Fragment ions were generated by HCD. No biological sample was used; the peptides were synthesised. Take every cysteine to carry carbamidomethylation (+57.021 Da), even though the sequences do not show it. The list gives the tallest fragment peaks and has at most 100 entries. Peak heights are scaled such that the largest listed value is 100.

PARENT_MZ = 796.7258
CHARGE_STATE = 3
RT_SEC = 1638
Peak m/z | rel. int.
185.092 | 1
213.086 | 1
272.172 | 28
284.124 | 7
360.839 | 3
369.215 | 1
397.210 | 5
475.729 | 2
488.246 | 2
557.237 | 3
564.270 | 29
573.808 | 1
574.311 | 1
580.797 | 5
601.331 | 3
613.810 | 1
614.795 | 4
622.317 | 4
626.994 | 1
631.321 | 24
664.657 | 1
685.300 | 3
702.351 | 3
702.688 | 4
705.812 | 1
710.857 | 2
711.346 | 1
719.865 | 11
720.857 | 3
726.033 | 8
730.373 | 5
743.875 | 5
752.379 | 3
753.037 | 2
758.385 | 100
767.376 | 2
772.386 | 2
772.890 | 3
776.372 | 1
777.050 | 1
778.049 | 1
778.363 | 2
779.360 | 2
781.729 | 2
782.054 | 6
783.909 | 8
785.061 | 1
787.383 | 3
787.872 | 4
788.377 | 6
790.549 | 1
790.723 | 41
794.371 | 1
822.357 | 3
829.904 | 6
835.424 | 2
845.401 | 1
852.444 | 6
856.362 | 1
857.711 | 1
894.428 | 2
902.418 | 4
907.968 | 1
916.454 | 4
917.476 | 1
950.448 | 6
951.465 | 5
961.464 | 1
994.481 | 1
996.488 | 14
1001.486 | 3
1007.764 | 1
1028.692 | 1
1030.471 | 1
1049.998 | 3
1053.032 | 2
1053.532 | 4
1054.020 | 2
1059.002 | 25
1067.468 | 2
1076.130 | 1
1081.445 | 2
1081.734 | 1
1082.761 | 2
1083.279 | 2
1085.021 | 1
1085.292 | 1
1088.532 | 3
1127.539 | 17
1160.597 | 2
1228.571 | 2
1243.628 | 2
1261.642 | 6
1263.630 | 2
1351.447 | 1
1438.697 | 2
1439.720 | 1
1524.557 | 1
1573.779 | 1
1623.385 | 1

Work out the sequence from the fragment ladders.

Precursor m/z 796.7258, charge 3+, neutral mass 2387.156 Da.

y-ion ladder, read starting at the C-terminus, from H2O plus a proton (19.018):
y2 272.172: +253.154 = a gap (could be P + R, in either order)
y4 488.246: +216.074 = a gap (could be D + T, or E + S, in either order)
y5 601.331: +113.085 = L/I
y6 730.373: +129.042 = E
y7 845.401: +115.028 = D
y8 902.418: +57.017 = G
y9 1030.471: +128.053 = Q
y10 1127.539: +97.068 = P
y11 1228.571: +101.032 = T
y13 1438.697: +210.126 = a gap (could be L/I + P, in either order)
End of the y ladder to MH+: 949.47 = a gap of unknown composition

b-ion series, N-terminus onward, starting at 1.007 (a proton):
b2 213.086: +212.079 = a gap (could be D + P, in either order)
b3 284.124: +71.038 = A
b4 397.210: +113.086 = L/I
b5 557.237: +160.027 = C(+57.02)
b6 685.300: +128.063 = Q
b7 822.357: +137.057 = H
b8 950.448: +128.091 = K
b10 1160.597: +210.149 = a gap (could be L/I + P, in either order)
b11 1261.642: +101.045 = T

Reading, N- to C-terminus: <gap 212.079>ALCQHK<gap 210.149>TPQGDEL<gap 216.074><gap 253.154> (unresolved stretches are given as masses). Each L may be isoleucine.

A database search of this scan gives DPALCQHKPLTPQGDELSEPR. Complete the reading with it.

Gap 212.079 -> DP (212.080)
Gap 210.149 -> PL (210.137)
Gap 216.074 -> SE (216.075)
Gap 253.154 -> PR (253.154)
The whole peptide comes to 2387.154 Da, against 2387.156 measured.

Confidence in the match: firm
Explained peaks: a2 = 185.092, b2 = 213.086, y2 = 272.172, b3 = 284.124, a4 = 369.215, b4 = 397.210, b8++ = 475.729, y4 = 488.246, b5 = 557.237, y10++ = 564.270, b10++ = 580.797, y5 = 601.331, y11++ = 614.795, b11-H2O++ = 622.317, b11++ = 631.321, b6 = 685.300, y18+++ = 702.351, y18+++ isotope = 702.688, y13-H2O++ = 710.857, y13-NH3++ = 711.346, y13++ = 719.865, y19+++ = 726.033, y6 = 730.373, b13++ = 743.875, y20+++ = 758.385, b14++ = 772.386, b14++ isotope = 772.890, y14++ = 783.909, precursor-H2O+++ = 790.723, b7 = 822.357, b15++ = 829.904, y7 = 845.401, y15++ = 852.444, b16++ = 894.428, y8 = 902.418, y16-NH3++ = 907.968, y16++ = 916.454, b8 = 950.448, b18++ = 994.481, y17++ = 996.488, y9 = 1030.471, b19-H2O++ = 1049.998, y18++ = 1053.032, y18++ isotope = 1053.532, b19++ = 1059.002, y19++ = 1088.532, y10 = 1127.539, b10 = 1160.597, y11 = 1228.571, b11-H2O = 1243.628, b11 = 1261.642, y13 = 1438.697